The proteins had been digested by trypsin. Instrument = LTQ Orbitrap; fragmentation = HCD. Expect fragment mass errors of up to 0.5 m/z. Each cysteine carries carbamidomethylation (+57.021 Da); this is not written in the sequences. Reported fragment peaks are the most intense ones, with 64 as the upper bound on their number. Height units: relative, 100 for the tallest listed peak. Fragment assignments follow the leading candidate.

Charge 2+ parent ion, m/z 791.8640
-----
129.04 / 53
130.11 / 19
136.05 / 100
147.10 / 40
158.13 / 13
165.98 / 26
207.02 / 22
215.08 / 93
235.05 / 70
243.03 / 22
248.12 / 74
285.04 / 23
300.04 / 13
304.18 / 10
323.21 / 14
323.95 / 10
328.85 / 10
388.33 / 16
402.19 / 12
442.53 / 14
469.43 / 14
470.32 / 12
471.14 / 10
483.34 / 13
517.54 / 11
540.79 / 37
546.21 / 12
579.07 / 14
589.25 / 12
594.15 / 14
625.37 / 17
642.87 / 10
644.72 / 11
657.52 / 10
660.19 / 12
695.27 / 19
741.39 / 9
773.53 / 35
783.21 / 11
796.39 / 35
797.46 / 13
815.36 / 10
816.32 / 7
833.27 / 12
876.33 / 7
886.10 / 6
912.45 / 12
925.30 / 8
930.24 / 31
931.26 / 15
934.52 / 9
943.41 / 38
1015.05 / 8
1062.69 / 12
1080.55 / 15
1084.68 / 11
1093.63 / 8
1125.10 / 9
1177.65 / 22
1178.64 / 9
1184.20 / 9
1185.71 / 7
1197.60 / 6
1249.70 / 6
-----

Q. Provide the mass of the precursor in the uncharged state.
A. Multiplying (m/z − 1.00728) by 2 gives a neutral mass of 1581.713 Da.

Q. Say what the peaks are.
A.
129.04	y1-H2O
136.05	imm Y
147.10	y1
215.08	a2
243.03	b2
248.12	y2
540.79	y9++
589.25	y10++
695.27	y6
796.39	y7
797.46	y7 isotope
943.41	y8
1080.55	y9
1177.65	y10
1178.64	y10 isotope

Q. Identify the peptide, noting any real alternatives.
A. EIYPHFTCATDTK
Confidence in the match: very high

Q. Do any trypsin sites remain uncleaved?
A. No missed cleavages.

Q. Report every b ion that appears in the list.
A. b2.

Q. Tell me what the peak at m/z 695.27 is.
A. The ion y6 accounts for m/z 695.27: the last 6 residues (CATDTK), charge 1+.

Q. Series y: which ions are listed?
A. y1, y2, y6, y7, y8, y9 and y10.